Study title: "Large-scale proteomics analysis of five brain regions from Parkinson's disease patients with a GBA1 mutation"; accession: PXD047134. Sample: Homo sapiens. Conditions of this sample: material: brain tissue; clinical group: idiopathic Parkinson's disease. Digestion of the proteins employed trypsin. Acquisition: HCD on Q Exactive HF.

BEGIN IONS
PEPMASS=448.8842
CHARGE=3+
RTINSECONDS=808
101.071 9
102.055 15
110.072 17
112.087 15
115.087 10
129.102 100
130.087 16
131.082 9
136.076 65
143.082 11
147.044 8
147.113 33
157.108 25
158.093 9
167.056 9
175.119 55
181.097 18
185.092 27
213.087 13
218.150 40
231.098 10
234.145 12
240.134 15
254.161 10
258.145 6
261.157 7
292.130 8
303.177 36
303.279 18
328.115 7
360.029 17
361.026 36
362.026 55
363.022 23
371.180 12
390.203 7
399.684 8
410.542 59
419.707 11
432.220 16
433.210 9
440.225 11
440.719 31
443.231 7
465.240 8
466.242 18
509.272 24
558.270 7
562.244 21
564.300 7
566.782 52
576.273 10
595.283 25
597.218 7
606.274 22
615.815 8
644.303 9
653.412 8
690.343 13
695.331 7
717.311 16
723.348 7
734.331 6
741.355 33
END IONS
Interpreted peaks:
- y1, 175.119
- y3, 433.210
- y4, 562.244
- y5, 690.343
- y8²⁺, 509.272
- y9²⁺, 566.782
- y10³⁺, 410.542
- b2, 213.087
- b3, 328.115
- y1-H2O, 157.108
- y1-NH3, 158.093
- y7-NH3²⁺, 465.240
- y9-NH3²⁺, 558.270
- a2, 185.092
- immonium Q, 101.071
- immonium E, 102.055
- immonium R-NH3, 112.087
Peptide matches:
* DPDAQKKEEER [99%]
Precursor mass error: -0.7 ppm; Intensity explained: 30%; Bonds covered: 7 of 10; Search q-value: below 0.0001; Protein match: Complexin-2 (CPLX2, Q6PUV4); Protein positions: 27-37; Protein's organism: Homo sapiens; Precursor neutral mass: 1343.631 Da
Likely also present: RPPDEQR/2 at m/z 449.23, with b2 254.161, y2 303.177, y3 432.220, b4 466.242, b5 595.283, y5 644.303, b6 723.348, y6 741.355